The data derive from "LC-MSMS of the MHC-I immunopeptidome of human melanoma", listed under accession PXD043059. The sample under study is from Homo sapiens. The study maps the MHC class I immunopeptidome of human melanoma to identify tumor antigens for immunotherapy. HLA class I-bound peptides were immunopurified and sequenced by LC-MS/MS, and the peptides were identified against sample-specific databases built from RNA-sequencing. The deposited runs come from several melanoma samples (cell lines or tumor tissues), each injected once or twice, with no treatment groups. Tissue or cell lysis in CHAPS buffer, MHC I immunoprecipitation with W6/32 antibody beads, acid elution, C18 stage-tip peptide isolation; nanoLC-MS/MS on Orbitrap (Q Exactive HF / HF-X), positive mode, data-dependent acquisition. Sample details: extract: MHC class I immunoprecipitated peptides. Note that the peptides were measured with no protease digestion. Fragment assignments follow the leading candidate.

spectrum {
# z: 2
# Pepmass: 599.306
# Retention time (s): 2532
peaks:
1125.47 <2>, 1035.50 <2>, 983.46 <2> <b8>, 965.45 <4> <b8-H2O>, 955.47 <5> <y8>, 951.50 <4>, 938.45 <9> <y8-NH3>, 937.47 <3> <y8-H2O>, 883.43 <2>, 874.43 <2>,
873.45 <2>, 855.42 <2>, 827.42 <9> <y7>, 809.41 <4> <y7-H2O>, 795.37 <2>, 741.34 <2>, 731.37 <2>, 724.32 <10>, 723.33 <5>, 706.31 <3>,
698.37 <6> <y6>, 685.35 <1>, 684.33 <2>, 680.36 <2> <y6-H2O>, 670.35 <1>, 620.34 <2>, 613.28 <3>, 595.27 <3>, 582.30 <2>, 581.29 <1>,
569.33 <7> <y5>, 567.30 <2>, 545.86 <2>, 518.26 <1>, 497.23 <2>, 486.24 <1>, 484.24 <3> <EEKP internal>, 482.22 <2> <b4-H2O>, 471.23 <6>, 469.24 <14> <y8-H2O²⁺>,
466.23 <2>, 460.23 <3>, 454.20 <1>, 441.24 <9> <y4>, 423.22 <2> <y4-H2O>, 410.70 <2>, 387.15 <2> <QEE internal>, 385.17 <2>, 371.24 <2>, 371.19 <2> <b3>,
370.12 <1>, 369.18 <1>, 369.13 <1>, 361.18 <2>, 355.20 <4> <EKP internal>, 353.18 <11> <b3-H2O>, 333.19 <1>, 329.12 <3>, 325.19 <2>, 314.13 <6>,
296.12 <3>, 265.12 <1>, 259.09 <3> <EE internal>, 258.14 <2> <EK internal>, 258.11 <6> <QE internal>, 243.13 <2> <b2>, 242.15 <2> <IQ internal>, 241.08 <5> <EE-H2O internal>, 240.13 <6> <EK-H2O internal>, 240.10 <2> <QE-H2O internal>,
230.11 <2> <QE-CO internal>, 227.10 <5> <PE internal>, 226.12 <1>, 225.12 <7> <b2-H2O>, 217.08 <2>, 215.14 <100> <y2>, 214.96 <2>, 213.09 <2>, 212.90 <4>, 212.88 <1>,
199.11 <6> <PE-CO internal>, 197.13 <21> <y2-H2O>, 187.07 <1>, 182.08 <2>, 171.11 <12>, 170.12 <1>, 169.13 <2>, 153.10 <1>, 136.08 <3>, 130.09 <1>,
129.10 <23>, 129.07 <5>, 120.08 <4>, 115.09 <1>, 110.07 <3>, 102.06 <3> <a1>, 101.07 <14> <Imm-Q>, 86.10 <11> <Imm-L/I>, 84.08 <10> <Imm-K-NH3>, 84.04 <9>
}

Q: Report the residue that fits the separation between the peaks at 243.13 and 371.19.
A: The distance between the peaks is 128.06, which fits the residue mass of glutamine (Q), 128.06.

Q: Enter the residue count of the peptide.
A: It has 10 residues.

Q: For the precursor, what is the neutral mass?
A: Neutral mass: 1196.597 Da; formula: (m/z − 1.00728) × 2.

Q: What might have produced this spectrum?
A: EIQEEKPEPV (very high)

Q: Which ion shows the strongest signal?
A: The ion at m/z 215.14 is y2, corresponding to the last 2 residues (PV), charge 1+.

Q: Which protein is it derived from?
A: Ras GTPase-activating protein-binding protein 1 (G3BP1, Q13283), residues 209 to 218.

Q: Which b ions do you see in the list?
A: b2, b3 and b8.

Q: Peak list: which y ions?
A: y2, y4, y5, y6, y7 and y8.